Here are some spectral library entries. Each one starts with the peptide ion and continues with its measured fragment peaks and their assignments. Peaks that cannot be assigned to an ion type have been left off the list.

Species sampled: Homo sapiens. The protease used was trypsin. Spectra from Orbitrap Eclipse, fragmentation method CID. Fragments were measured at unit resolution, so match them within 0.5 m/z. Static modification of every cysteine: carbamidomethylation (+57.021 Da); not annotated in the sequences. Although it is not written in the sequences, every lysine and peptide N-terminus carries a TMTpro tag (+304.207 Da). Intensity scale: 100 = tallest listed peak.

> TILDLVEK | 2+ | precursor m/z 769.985
1133.78; 23 "y(7)"
1088.72; 44 "b(7)"
1020.72; 31 "y(6)"
960.62; 5 "b(6)+i"
959.67; 45 "b(6)"
907.63; 33 "y(5)"
860.54; 36 "b(5)"
792.57; 63 "y(4)"
761.02; 14 "parent-H2O^2"
748.73; 8 "b(4)+i"
747.54; 100 "b(4)"
679.43; 32 "y(3)"
632.47; 26 "b(3)"
580.41; 53 "y(2)"
562.32; 8 "y(2)-H2O"
519.35; 23 "b(2)"
501.34; 6 "b(2)-H2O"
451.41; 39 "y(1)"
406.30; 18 "b(1)"
Match confidence: high, 99%

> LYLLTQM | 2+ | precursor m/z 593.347
1036.76; 6 "b(6)"
908.64; 62 "b(5)"
890.59; 3 "b(5)-H2O"
808.55; 4 "b(4)+i"
807.52; 100 "b(4)"
768.40; 5 "y(6)"
694.52; 39 "b(3)"
584.34; 42 "parent-H2O^2"
581.36; 8 "b(2)"
492.20; 12 "y(4)"
418.28; 5 "b(1)"
379.18; 22 "y(3)"
362.17; 6 "y(3)-NH3"
278.12; 23 "y(2)"
260.10; 14 "y(2)-H2O"
Match confidence: high, 99%

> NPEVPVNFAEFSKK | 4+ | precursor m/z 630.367
888.37; 38 "y(10)^2"
790.27; 15 "y(8)^2"
774.90; 9 "b(11)^2"
745.45; 25 "b(4)+i"
744.47; 60 "b(4)"
732.91; 4 "y(7)^2"
701.38; 10 "b(10)^2"
659.62; 30 "y(6)^2"
646.40; 4 "b(3)+i"
645.42; 11 "b(3)"
637.12; 4 "b(9)^2"
623.93; 3 "y(5)^2"
601.66; 33 "b(8)^2"
592.69; 100 "y(10)^3 or b(8)-H2O^2"
559.38; 17 "y(4)^2"
486.03; 23 "y(3)^2"
452.37; 10 "y(1)+i"
451.41; 50 "y(1)"
442.49; 25 "y(2)^2"
419.31; 7 "b(1)"
372.86; 8 "b(4)^2"
Match confidence: high, 99%